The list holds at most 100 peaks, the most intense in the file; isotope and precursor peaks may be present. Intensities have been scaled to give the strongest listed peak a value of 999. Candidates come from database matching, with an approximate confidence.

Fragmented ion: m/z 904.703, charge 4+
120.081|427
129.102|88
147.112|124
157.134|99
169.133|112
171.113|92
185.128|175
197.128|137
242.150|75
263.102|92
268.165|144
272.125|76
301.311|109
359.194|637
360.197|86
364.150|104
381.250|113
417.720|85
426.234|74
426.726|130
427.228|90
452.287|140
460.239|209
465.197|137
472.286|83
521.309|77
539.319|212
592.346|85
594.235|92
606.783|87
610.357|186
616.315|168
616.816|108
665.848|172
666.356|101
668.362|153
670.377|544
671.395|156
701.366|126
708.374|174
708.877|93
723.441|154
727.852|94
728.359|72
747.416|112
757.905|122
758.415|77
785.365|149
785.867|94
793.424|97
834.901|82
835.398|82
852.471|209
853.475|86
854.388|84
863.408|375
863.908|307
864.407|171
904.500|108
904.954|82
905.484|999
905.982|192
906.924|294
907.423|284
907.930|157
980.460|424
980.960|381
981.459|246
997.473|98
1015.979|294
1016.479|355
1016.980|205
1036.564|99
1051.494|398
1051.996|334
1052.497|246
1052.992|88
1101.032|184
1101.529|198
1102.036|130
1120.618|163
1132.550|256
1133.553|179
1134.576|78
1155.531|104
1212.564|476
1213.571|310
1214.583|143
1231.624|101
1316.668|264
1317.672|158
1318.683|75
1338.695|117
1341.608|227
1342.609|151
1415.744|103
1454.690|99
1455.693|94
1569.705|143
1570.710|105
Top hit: IAPVASALETTFDVVAAFSGVDLEGGTCSHPLTPDK, very strong, 99%
Modified residues: none
Calculated monoisotopic mass: 3614.7814 Da
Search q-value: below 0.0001
Observed mass: 3614.783 Da
Residues the ladder does not order: I1-A2, P3-V4, T10-D13, G25-T27, C28-H30, P31-L32, P34-D35
Fragment ions:
y3: 359.194
y6: 670.377
y12: 1212.564
F immonium: 120.081
y19++: 980.460
y21++: 1051.494
y19++ iso1: 980.960
y17++: 863.408
y20++ iso1: 1016.479
y21++ iso1: 1051.996
y12 iso1: 1213.571
y17++ iso1: 863.908
y18++: 906.924
y20++: 1015.979
y18++ iso1: 907.423
b13: 1316.668
y21++ iso2: 1052.497
y19++ iso2: 981.459
y13: 1341.608
b6: 539.319
y4: 460.239
b9: 852.471
y20++ iso2: 1016.980
y22++ iso1: 1101.529
b7: 610.357
y22++: 1101.032
b2: 185.128
y17++ iso2: 864.407
b13 iso1: 1317.672
y18++ iso2: 907.930
b8: 723.441
y13 iso1: 1342.609
y15++: 785.365
int. APV: 268.165
y15: 1569.705
y12 iso2: 1214.583
b5: 452.287
int. TTFD: 465.197
int. PV: 197.128
y22++ iso2: 1102.036
y1: 147.112
b4: 381.250
int. PV-CO: 169.133
y15 iso1: 1570.710
int. TFD: 364.150
b14: 1415.744
b11-H2O: 1036.564
a2: 157.134
y14: 1454.690
y9: 997.473
y14++: 727.852
y15++ iso1: 785.867
y14 iso1: 1455.693
int. VA: 171.113
int. FD: 263.102
y1-H2O: 129.102
y21++ iso3: 1052.992
y12++: 606.783
b9 iso1: 853.475
y3 iso1: 360.197
b7-H2O: 592.346
y16++ iso1: 835.398
y16++: 834.901
b6-H2O: 521.309
int. GVD: 272.125
int. VAA: 242.150
b13 iso2: 1318.683
int. PVASA: 426.234
y14++ iso1: 728.359

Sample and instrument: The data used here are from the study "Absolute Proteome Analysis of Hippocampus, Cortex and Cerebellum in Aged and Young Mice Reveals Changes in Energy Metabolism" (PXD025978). Biological source: Mus musculus. The peptides come from proteins digested with trypsin. Fragmentation: HCD; instrument: Q Exactive HF.